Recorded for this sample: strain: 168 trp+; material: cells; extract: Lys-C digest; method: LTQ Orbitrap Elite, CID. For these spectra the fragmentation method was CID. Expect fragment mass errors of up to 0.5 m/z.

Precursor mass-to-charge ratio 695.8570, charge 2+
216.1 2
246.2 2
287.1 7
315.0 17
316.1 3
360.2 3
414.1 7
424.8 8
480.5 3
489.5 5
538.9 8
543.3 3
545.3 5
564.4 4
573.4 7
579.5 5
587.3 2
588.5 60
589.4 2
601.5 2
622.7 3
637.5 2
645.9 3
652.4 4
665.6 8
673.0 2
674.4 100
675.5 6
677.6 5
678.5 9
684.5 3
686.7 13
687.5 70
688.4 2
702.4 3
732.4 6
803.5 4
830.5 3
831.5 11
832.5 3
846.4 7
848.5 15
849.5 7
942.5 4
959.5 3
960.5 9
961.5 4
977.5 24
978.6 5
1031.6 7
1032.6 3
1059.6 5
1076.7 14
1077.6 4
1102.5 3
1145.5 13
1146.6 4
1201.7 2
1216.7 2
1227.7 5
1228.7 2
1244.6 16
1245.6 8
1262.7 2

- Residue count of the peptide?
  Residue count: 12.

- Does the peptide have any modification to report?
  Modified: yes (carbamylation on the N-terminus).

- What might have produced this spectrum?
  [Carbamyl]-GDVVEFRGQNVK
Assignment confidence: strong

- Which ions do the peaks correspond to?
  - 216.1: b2
- 246.2: y2
- 287.1: a3
- 315.0: b3
- 360.2: y3
- 414.1: b4
- 424.8: y7++
- 538.9: y9++
- 543.3: b5
- 545.3: y5
- 588.5: y10++
- 645.9: y11++
- 684.5: y6-NH3
- 686.7: prec-H2O++
- 830.5: y7-H2O
- 831.5: y7-NH3
- 832.5: y7-NH3 iso1
- 846.4: b7
- 848.5: y7
- 849.5: y7 iso1
- 959.5: y8-H2O
- 960.5: y8-NH3
- 961.5: y8-NH3 iso1
- 977.5: y8
- 978.6: y8 iso1
- 1031.6: b9
- 1032.6: b9 iso1
- 1059.6: y9-NH3
- 1076.7: y9
- 1077.6: y9 iso1
- 1145.5: b10
- 1146.6: b10 iso1
- 1244.6: b11
- 1245.6: b11 iso1

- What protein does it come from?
  Ribonuclease J2 (rnjB, O31760), residues 419 to 430.

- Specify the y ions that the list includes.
  y2, y3, y5, y7, y8, y9, y10 and y11.